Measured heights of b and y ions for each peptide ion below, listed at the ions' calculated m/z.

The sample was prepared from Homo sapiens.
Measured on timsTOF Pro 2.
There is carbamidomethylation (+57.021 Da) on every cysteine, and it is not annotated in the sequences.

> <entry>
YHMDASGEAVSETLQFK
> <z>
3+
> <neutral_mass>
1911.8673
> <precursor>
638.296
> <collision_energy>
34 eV
       m/z  Rel. Int.        ion
================================
   294.181         46         y2
   301.130         43         b2
   422.240         35         y3
   432.170         44         b3
   446.169         59      b8^2+
   476.261         85      y8^2+
   481.687         50      b9^2+
   511.779         36      y9^2+
   531.221         67     b10^2+
   535.324         52         y4
   547.197         27         b4
   618.234         62         b5
   636.372         43         y5
   639.259          4     b12^2+
   648.328         44     y12^2+
   705.266         43         b6
   762.288         23         b7
   765.414         77         y6
   810.354         55     b15^2+
   852.446        100         y7
   875.409         34     y16^2+
   891.330         37         b8
   951.515         74         y8
   962.367         74         b9
  1022.552         27         y9
  1061.436         34        b10
$$$$

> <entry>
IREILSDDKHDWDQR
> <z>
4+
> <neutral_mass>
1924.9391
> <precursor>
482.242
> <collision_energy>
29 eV
       m/z  Rel. Int.        ion
================================
   270.192         18         b2
   303.178        100         y2
   399.235         42         b3
   512.319         75         b4
   550.249         32      y8^2+
   651.279         55     y10^2+
   719.311         40         y5
   827.462         44         b7
   856.370         40         y6
$$$$

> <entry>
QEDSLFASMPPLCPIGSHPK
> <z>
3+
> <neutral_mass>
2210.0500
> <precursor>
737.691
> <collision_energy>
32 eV
       m/z  Rel. Int.        ion
================================
   468.257         41         y4
   525.278         48         y5
   601.821        100     y11^2+
   667.341         80     y12^2+
   710.857         52     y13^2+
   735.415         37         y7
   791.357         21         b7
   819.910         42     y15^2+
   878.389         39         b8
   895.445         37         y8
   919.968         29     y17^2+
  1009.430         27         b9
  1105.582          3        y10
  1202.635         27        y11
  1333.676         15        y12
$$$$

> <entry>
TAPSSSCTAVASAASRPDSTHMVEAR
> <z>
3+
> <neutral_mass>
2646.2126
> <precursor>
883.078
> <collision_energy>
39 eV
       m/z  Rel. Int.        ion
================================
   246.156         59         y2
   444.209         74         b5
   649.817         31     y11^2+
   691.272         70         b7
   728.852         78     y13^2+
   742.366         20         y6
   792.319         39         b8
   843.405         65     y16^2+
   859.394         73     b18^2+
   892.939         66     y17^2+
   928.458         50     y18^2+
   930.446         32         y8
   962.425         53        b10
   978.981         60     y19^2+
  1058.997        100     y20^2+
  1102.513         55     y21^2+
  1142.526         45        y10
  1146.029         38     y22^2+
  1189.545         70     y23^2+
$$$$

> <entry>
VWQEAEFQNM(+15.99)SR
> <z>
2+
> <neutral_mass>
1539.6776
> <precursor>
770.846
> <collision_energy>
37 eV
       m/z  Rel. Int.        ion
================================
   286.155         65         b2
   409.186        100         y3
   414.214         69         b3
   523.229         97         y4
   651.288         79         y5
   743.336         76         b6
   798.356         61         y6
   890.404         91         b7
   927.399         33         y7
   998.436         38         y8
  1127.479         56         y9
  1255.537         47        y10
  1366.573         43        b11
$$$$